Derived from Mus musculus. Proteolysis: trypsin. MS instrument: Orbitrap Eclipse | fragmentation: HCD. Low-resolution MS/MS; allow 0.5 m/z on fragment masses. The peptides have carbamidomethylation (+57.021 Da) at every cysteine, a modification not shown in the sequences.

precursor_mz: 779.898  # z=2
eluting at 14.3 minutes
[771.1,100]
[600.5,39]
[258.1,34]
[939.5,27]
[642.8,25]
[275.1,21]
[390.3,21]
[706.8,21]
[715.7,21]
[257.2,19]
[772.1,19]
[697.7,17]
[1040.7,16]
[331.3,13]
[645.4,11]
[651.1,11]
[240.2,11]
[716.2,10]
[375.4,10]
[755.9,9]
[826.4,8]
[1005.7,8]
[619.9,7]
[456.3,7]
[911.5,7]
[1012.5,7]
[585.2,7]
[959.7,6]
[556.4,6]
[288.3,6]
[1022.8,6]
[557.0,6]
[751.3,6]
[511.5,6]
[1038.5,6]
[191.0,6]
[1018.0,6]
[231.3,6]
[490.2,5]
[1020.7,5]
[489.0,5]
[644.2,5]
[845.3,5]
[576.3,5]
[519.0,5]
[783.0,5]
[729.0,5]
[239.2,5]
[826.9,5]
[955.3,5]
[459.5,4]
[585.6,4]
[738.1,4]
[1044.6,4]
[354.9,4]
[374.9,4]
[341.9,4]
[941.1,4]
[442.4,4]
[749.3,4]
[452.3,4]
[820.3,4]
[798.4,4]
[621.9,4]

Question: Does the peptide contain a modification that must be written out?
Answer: The answer is no.

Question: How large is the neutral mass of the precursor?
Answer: M = (m/z − 1.00728) × 2 = 1557.781 Da.

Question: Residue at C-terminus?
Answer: K (lysine).

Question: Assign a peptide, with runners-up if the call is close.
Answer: RMSPKPELTEDQK, probability 0.99

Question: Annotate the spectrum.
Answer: {"y2": 275.1, "y3": 390.3, "b2": 288.3, "b3": 375.4, "b5": 600.5, "b8": 939.5, "b9": 1040.7, "b11^2": 642.8, "y2-18": 257.2, "y2-17": 258.1, "p-18^2": 771.1}

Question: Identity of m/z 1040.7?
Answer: m/z 1040.7: b9, the first 9 residues (RMSPKPELT), charge 1+.

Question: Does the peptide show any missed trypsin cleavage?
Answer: The enzyme failed to cut after R1, giving a count of 1.

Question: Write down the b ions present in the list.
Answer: b2, b3, b5, b8, b9 and b11.

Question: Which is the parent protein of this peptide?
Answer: Centrin-2 (Cetn2, Q9R1K9), residues 18 to 30.